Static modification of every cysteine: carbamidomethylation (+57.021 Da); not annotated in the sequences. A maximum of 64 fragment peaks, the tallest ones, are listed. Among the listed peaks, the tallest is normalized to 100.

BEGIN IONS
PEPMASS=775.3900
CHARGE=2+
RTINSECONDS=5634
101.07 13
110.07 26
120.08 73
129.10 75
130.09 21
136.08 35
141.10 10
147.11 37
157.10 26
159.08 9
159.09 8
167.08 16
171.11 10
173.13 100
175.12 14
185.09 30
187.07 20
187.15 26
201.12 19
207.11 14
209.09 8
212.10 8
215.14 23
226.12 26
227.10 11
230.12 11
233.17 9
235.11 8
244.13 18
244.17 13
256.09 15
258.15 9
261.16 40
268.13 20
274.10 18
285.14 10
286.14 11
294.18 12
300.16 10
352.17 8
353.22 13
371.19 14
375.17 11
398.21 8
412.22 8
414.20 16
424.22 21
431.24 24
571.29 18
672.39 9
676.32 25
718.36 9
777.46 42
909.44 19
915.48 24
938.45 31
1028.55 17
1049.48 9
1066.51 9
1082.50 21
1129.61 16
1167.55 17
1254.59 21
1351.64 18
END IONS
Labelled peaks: y1-18 at 129.10 | imm F at 120.08 | y1 at 147.11 | imm H at 110.07 | y3 at 431.24 | y7 at 915.48 | y1-17 at 130.09 | b2 at 187.07 | b3 at 274.10 | y8 at 1028.55 | y9 at 1129.61 | b3-18 at 256.09 | ELQ internal at 371.19 | imm Q at 101.07 | y2 at 294.18 | a2 at 159.08 | y5 at 672.39
Ranking:
- ADSFTLNELQHFK, confident, 99%
Mods: none; Calculated mass: 1548.7573 Da; Precursor error: +5.3 ppm; Bond coverage: 9 of 12; Protein match: Septation protein 7 (SEP7, Q59VX8); Location: 218-230; Organism: Candida albicans
Apparently also in the isolation window: SIPSTQYGFFYNK/2 at m/z 776.38, with b2 at 201.12 | y2 at 261.16 | y3 at 424.22 | y4 at 571.29 | y5 at 718.36 | y7 at 938.45 | y9 at 1167.55 | y10 at 1254.59 | y11 at 1351.64

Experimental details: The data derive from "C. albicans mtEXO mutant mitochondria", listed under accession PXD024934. The sample was obtained from Candida albicans. Sample details: material: isolated mitochondria; extract: FASP trypsin digest. Enzyme used for proteolysis: trypsin. Note that the data were acquired on LTQ Orbitrap Elite with HCD fragmentation.